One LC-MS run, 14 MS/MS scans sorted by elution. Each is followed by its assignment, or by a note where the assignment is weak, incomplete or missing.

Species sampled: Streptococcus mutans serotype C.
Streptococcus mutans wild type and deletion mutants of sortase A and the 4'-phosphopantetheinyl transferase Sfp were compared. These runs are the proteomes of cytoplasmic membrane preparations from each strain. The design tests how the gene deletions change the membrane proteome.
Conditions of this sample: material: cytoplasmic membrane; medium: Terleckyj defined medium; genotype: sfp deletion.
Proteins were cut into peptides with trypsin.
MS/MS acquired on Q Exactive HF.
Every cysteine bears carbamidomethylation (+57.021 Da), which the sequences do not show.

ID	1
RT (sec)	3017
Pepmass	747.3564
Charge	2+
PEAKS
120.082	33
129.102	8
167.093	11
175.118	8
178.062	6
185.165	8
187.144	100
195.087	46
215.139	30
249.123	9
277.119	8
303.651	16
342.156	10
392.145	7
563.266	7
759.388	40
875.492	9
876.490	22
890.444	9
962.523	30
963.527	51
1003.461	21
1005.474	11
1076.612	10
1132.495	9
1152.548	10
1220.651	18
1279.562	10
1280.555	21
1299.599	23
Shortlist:
- TIFEDEPVSEEAK	90%
Precursor error: +3.3 ppm
Fragment annotation: 120.082 F immonium | 129.102 y1-H2O | 187.144 a2 | 215.139 b2 | 249.123 int. FE-CO | 277.119 int. FE | 392.145 int. FED | 563.266 y5 | 759.388 y7 | 1003.461 y9 | 1132.495 y10 | 1279.562 y11

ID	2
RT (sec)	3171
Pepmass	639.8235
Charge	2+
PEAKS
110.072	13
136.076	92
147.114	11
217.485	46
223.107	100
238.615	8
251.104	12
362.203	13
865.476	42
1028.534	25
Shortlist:
- SYYGGLYISQK	90%
Precursor error: +2.5 ppm
Fragment annotation: 136.076 Y immonium | 147.114 y1 | 223.107 a2 | 251.104 b2 | 362.203 y3 | 865.476 y8 | 1028.534 y9

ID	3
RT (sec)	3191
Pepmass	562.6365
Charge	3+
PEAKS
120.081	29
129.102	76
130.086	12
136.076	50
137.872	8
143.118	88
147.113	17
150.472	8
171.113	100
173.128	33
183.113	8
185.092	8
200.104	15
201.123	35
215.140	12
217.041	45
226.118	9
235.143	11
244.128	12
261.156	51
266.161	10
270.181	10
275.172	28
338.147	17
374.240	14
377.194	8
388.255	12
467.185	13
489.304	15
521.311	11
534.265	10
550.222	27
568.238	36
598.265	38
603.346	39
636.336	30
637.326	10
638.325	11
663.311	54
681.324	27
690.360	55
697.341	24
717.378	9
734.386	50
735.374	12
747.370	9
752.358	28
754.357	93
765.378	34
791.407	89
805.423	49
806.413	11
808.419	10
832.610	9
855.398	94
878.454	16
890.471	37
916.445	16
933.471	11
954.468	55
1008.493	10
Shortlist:
- HKLAQTELEDFINK	90%
Precursor error: +5.5 ppm
Fragment annotation: 120.081 F immonium | 129.102 y1-H2O | 130.086 y1-NH3 | 147.113 y1 | 244.128 y2-NH3 | 261.156 y2 | 266.161 b2 | 374.240 y3 | 521.311 y4 | 636.336 y5 | 747.370 y6-H2O | 765.378 y6 | 791.407 b7-NH3 | 878.454 y7
Further peaks fit a co-eluting peptide: EAHETIAQAMNTIGAK [z=3] - 275.172 y3 | 338.147 b3 | 388.255 y4 | 489.304 y5 | 568.238 b5 | 603.346 y6 | 681.324 b6 | 734.386 y7 | 752.358 b7 | 805.423 y8

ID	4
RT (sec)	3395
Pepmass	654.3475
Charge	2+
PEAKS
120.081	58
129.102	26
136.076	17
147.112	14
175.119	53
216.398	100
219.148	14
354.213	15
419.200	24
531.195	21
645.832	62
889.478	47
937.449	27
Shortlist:
- RFDGSLFNPVR	90%
Precursor error: +1.7 ppm
Fragment annotation: 120.081 F immonium | 175.119 y1 | 354.213 y3-NH3 | 419.200 b3 | 645.832 p-NH3 2+ | 889.478 y8 | 937.449 b8

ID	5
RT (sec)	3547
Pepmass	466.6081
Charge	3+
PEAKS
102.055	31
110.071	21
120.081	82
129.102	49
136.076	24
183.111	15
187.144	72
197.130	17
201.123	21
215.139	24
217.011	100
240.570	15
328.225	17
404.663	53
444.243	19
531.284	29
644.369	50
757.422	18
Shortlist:
- TLIANQILAANQK	90%
Precursor error: -1.0 ppm
Fragment annotation: 129.102 y1-H2O | 187.144 a2 | 197.130 b2-H2O | 215.139 b2 | 328.225 b3 | 531.284 y5 | 644.369 y6

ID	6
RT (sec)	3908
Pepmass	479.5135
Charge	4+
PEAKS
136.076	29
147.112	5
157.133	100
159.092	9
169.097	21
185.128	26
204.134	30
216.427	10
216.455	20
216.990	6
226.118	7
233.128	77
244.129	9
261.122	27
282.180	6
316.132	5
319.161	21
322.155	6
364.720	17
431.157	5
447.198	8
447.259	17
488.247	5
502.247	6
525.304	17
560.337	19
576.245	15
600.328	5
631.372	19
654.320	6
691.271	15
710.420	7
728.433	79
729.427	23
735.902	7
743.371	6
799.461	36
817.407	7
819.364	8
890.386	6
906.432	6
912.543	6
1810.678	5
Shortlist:
- ALPYWEDKIAPALKDGK	99%
Precursor error: -0.1 ppm
Fragment annotation: 136.076 Y immonium | 147.112 y1 | 157.133 a2 | 159.092 W immonium | 169.097 int. AP | 185.128 b2 | 204.134 y2 | 233.128 int. PY-CO | 244.129 int. DK | 261.122 int. PY | 282.180 b3 | 319.161 y3 | 364.720 y7 2+ | 431.157 int. WED | 447.198 int. PYW | 447.259 y4 | 502.247 b8 2+ | 525.304 int. PALKD | 560.337 y5 | 576.245 int. PYWE | 631.372 y6 | 691.271 int. PYWED | 710.420 y7-H2O | 728.433 y7 | 735.902 y13 2+ | 799.461 y8 | 819.364 int. PYWEDK | 912.543 y9

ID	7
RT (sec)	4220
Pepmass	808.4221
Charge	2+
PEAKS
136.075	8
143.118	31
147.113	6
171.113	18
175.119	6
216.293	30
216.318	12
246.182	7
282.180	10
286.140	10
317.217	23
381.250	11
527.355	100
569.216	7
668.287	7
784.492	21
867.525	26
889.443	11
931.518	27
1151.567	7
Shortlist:
- GIDADNVM(+15.99)SGIPLAVK	99%
Precursor error: +0.6 ppm
Fragment annotation: 143.118 a2 | 147.113 y1 | 171.113 b2 | 246.182 y2 | 282.180 int. PLA | 286.140 b3 | 317.217 y3 | 381.250 int. GIPL | 527.355 y5 | 569.216 b6-NH3 | 668.287 b7-NH3 | 784.492 y8 | 867.525 y9-CH4SO | 931.518 y9

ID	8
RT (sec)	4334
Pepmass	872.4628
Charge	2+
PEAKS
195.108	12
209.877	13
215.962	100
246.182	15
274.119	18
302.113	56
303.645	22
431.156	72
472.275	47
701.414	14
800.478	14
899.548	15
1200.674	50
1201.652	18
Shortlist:
- DWEITAEVVTKPEVK	99%
Precursor error: +1.1 ppm
Fragment annotation: 246.182 y2 | 274.119 a2 | 302.113 b2 | 431.156 b3 | 472.275 y4 | 701.414 y6 | 800.478 y7 | 899.548 y8 | 1200.674 y11

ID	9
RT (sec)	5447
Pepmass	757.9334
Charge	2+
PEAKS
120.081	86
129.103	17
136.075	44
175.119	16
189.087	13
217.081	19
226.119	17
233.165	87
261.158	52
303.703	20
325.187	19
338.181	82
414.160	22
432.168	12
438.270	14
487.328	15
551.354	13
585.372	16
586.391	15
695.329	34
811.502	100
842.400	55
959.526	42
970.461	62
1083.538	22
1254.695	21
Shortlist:
- FLSENLPQVLLNK	90%
Precursor error: +1.2 ppm
Fragment annotation: 120.081 F immonium | 129.103 y1-H2O | 226.119 int. PQ | 233.165 a2 | 261.158 b2 | 325.187 int. NLP | 438.270 int. LPQV | 487.328 y4 | 551.354 int. PQVLL | 586.391 y5 | 811.502 y7 | 1254.695 b11
Further peaks fit a co-eluting peptide: DTNTLQFIEDYR [z=2] - 175.119 y1 | 217.081 b2 | 338.181 y2 | 432.168 b4 | 695.329 y5 | 842.400 y6 | 970.461 y7 | 1083.538 y8

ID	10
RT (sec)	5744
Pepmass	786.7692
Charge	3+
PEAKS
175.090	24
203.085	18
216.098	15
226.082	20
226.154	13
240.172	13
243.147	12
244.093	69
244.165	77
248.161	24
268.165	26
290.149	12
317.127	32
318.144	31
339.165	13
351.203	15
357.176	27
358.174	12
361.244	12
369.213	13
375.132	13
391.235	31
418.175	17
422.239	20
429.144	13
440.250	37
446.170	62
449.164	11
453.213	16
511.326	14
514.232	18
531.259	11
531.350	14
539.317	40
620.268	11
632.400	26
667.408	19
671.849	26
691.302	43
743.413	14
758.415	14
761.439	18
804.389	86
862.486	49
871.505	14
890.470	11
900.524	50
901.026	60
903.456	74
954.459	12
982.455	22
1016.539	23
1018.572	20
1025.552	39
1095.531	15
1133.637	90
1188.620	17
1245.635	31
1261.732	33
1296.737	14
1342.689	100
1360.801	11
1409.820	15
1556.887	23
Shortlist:
- AMNEIPGITAVKPQAGLYIFPK	90%
Precursor error: +1.7 ppm
Fragment annotation: 175.090 a2 | 203.085 b2 | 226.154 y2-H2O | 244.165 y2 | 268.165 int. IPG | 317.127 b3 | 339.165 int. NEI-H2O | 357.176 int. NEI | 369.213 int. PGIT | 375.132 int. MNE | 391.235 y3 | 418.175 a4 | 429.144 b4-NH3 | 440.250 int. PGITA | 446.170 b4 | 539.317 int. PGITAV | 900.524 y17 2+ | 901.026 y17 2+ 13C | 1133.637 y10 | 1261.732 y11 | 1360.801 y12
Further peaks fit a co-eluting peptide: NKDFDAIVIPGYYTETGLITK [z=3] - 243.147 b2 | 248.161 y2 | 358.174 b3 | 361.244 y3 | 531.350 y5 | 620.268 b5 | 632.400 y6 | 691.302 b6 | 761.439 y7 | 804.389 b7 | 862.486 y8 | 903.456 b8 | 1016.539 b9 | 1025.552 y9 | 1188.620 y10 | 1245.635 y11 | 1342.689 y12

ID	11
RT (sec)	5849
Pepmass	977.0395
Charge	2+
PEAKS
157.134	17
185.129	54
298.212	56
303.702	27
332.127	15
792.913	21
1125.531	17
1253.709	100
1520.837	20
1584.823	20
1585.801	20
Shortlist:
- LALAPSM(+15.99)PGQVIALELGEK	60%
- something unlisted	40%
Fragment annotation: 157.134 a2 | 185.129 b2 | 298.212 b3 | 332.127 int. PSM(+15.99) | 792.913 y15 2+ | 1253.709 y12 | 1520.837 y15-CH4SO | 1584.823 y15

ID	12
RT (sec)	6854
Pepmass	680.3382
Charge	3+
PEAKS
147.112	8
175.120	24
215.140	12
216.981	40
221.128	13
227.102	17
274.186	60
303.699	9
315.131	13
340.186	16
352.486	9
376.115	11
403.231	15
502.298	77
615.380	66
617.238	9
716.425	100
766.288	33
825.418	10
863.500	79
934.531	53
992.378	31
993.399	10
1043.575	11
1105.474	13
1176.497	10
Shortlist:
- MKMEDMPELAFTLVEVR	99%
Precursor error: -0.5 ppm
Fragment annotation: 175.120 y1 | 215.140 int. TL | 227.102 int. PE | 274.186 y2 | 340.186 int. PEL | 376.115 int. MED | 403.231 y3 | 502.298 y4 | 615.380 y5 | 617.238 b5-H2O | 716.425 y6 | 766.288 b6 | 863.500 y7 | 934.531 y8 | 992.378 b8 | 1105.474 b9 | 1176.497 b10

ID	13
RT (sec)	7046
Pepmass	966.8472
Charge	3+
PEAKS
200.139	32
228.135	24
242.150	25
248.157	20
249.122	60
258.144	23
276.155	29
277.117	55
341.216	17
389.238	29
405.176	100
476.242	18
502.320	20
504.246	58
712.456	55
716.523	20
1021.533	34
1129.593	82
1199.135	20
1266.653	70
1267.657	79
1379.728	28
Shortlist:
- FEQVLQIFSQAEVLHGDGTSPILLEK	90%
Precursor error: +0.8 ppm
Fragment annotation: 200.139 int. QV-CO | 228.135 int. QV | 242.150 int. LQ | 249.122 a2 | 258.144 y2-H2O | 276.155 y2 | 277.117 b2 | 341.216 int. QVL | 389.238 y3 | 405.176 b3 | 502.320 y4 | 504.246 b4 | 712.456 y6 | 1129.593 y11 | 1266.653 y12 | 1267.657 y12 13C | 1379.728 y13

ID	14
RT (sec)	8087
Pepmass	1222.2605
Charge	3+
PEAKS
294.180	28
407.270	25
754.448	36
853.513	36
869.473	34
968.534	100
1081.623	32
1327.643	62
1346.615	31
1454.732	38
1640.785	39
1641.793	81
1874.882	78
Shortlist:
- KLQEAGLLDEDDYNSVSFGEDEEIVDYALLFK	90%
Precursor error: +6.6 ppm
Fragment annotation: 294.180 y2 | 407.270 y3 | 754.448 y6 | 853.513 b8 | 869.473 y7 | 968.534 b9 | 1081.623 y9 | 1327.643 b12 | 1454.732 y12 | 1640.785 y14 | 1874.882 y16